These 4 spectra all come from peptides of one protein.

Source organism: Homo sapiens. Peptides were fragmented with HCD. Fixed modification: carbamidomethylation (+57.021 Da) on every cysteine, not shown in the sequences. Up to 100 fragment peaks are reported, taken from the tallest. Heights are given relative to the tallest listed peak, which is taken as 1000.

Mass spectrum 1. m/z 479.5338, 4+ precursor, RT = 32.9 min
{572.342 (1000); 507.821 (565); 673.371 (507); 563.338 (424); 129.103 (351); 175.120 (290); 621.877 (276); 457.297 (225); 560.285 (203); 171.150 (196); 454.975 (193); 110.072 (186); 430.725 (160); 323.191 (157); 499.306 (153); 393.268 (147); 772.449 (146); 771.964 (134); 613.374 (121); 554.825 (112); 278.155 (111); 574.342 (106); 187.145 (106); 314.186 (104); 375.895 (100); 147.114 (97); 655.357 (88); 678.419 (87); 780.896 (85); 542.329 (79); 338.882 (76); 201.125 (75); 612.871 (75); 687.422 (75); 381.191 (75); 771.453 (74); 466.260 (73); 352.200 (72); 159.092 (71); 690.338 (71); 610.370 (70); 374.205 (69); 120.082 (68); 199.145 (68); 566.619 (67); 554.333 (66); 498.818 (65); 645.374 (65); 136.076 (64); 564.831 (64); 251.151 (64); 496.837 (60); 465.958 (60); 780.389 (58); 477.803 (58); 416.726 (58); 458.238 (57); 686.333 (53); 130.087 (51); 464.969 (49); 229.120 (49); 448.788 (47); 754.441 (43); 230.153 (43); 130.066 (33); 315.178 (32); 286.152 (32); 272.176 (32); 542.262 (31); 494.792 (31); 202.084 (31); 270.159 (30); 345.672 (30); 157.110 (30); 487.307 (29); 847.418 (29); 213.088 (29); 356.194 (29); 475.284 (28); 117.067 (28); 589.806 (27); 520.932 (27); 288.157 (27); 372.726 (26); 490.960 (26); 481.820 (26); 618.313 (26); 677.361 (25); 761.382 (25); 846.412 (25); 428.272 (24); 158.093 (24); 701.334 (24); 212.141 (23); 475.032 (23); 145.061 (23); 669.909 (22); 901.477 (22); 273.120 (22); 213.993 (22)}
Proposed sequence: SGTKWLVETQVKARRR
Confidence: high, 99%
Alternatives: none
Identified fragments:
175.120 y_1
393.268 y_6++
457.297 y_7++
507.821 y_8++
338.882 y_8+++
572.342 y_9++
621.877 y_10++
678.419 y_11++
771.453 y_12++
145.061 b_2
374.205 b_4
560.285 b_5
673.371 b_6
901.477 b_8
157.110 y_1-H2O
158.093 y_1-NH3
448.788 y_7-NH3++
498.818 y_8-H2O++
499.306 y_8-NH3++
563.338 y_9-H2O++
612.871 y_10-H2O++
669.909 y_11-NH3++
356.194 b_4-H2O
655.357 b_6-H2O
117.067 a_2
645.374 a_6
475.032 p-H2O++++
201.125 internal VE-CO
212.141 internal TK-H2O
229.120 internal VE
230.153 internal TK
159.092 W immonium
475.284 p-H2O++++ isotope

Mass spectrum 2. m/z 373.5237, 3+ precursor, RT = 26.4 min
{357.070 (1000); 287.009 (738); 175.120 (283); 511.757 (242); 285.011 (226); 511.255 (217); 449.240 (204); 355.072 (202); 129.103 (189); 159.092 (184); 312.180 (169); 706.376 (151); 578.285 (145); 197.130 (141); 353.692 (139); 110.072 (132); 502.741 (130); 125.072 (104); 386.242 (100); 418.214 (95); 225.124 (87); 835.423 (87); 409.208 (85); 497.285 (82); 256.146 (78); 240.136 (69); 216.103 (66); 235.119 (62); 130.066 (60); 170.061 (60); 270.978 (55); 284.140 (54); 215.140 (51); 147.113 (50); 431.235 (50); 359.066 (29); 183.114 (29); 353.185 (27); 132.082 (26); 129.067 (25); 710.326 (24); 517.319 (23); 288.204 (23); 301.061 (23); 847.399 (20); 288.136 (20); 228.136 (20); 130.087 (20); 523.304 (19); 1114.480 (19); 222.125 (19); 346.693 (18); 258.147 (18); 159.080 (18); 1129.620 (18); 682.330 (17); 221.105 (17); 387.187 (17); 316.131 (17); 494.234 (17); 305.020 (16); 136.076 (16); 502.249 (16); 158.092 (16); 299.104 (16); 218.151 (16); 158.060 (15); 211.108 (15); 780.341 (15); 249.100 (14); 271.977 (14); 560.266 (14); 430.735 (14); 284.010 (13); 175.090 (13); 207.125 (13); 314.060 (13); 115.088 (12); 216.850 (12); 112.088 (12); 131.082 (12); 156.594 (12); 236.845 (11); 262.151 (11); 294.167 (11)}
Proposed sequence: PWEKEHHR
Confidence: high, 99%
Alternatives: none
Identified fragments:
175.120 y_1
312.180 y_2
156.594 y_2++
449.240 y_3
225.124 y_3++
578.285 y_4
706.376 y_5
353.692 y_5++
835.423 y_6
418.214 y_6++
511.255 y_7++
284.140 b_2
158.092 y_1-NH3
294.167 y_2-H2O
560.266 y_4-H2O
409.208 y_6-H2O++
502.249 y_7-H2O++
502.741 y_7-NH3++
256.146 a_2
387.187 internal EKE
110.072 H immonium
112.088 R-NH3 immonium
159.092 W immonium
511.757 y_7++ isotope

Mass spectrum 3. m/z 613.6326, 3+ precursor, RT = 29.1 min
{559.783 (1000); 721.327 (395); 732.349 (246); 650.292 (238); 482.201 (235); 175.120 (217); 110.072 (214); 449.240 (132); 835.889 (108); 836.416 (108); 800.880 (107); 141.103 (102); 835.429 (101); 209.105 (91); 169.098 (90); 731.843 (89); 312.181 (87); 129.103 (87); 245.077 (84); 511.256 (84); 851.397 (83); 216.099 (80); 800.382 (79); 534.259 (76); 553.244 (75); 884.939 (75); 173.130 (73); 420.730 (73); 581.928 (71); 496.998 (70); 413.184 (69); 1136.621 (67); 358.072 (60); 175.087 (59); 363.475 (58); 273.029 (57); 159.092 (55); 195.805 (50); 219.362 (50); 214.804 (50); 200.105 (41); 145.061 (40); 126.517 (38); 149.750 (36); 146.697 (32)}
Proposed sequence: APAHSAADPWEKEHHR
Confidence: high, 99%
Alternatives: none
Identified fragments:
175.120 y_1
312.181 y_2
449.240 y_3
835.429 y_6
511.256 y_7++
559.783 y_8++
731.843 y_12++
800.382 y_13++
835.889 y_14++
169.098 b_2
721.327 b_8
141.103 a_2
209.105 internal AH
413.184 internal PWE
110.072 H immonium
159.092 W immonium
800.880 y_13++ isotope

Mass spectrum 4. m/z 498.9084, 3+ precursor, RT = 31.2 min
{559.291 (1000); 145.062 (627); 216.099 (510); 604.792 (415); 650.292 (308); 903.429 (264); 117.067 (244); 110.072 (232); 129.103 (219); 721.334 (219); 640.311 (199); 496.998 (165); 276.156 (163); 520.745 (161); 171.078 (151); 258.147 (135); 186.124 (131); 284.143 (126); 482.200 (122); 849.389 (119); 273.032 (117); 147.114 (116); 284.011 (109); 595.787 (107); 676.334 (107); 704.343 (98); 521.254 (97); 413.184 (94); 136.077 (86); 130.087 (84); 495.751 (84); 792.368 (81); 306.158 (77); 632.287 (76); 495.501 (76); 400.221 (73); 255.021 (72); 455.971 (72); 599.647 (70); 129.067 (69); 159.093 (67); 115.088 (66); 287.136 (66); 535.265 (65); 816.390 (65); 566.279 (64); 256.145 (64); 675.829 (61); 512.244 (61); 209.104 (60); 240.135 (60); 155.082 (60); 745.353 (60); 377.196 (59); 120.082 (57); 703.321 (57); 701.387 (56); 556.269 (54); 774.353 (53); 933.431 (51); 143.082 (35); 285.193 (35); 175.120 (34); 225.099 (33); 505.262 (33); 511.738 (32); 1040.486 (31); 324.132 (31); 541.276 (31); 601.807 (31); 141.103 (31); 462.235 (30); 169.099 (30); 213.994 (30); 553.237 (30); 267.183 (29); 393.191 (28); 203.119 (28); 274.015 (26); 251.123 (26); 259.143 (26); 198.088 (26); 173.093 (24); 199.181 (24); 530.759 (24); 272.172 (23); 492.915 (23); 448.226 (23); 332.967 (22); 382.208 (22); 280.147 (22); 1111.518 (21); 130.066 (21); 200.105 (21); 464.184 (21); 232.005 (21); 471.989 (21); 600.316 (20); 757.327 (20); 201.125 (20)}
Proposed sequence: SGAAPAHSAADPWEK
Confidence: high, 99%
Alternatives: none
Identified fragments:
147.114 y_1
276.156 y_2
462.235 y_3
559.291 y_4
280.147 y_4++
745.353 y_6
816.390 y_7
903.429 y_8
1040.486 y_9
520.745 y_9++
1111.518 y_10
556.269 y_10++
604.792 y_11++
640.311 y_12++
675.829 y_13++
704.343 y_14++
145.062 b_2
216.099 b_3
287.136 b_4
129.103 y_1-H2O
130.087 y_1-NH3
258.147 y_2-H2O
130.066 y_2-NH3++
541.276 y_4-H2O
511.738 y_9-H2O++
595.787 y_11-H2O++
198.088 b_3-H2O
117.067 a_2
259.143 a_4
115.088 internal AA-CO
129.067 internal GA
141.103 internal AP-CO
143.082 internal AA
169.099 internal AP
200.105 internal GAA
209.104 internal AH
225.099 internal HS
240.135 internal AAP
256.145 internal PW-CO
284.143 internal PW
306.158 internal PAH
377.196 internal APAH
393.191 internal PAHS
413.184 internal PWE
535.265 internal PAHSAA
110.072 H immonium
159.093 W immonium

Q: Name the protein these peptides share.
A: Protein PIMREG (PIMREG, Q9BSJ6).

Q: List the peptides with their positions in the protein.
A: SGTKWLVETQVKARRR (106-121), SGAAPAHSAADPWEK (144-158), APAHSAADPWEKEHHR (147-162), PWEKEHHR (155-162).

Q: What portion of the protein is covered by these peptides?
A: 35 of its 248 residues (14%).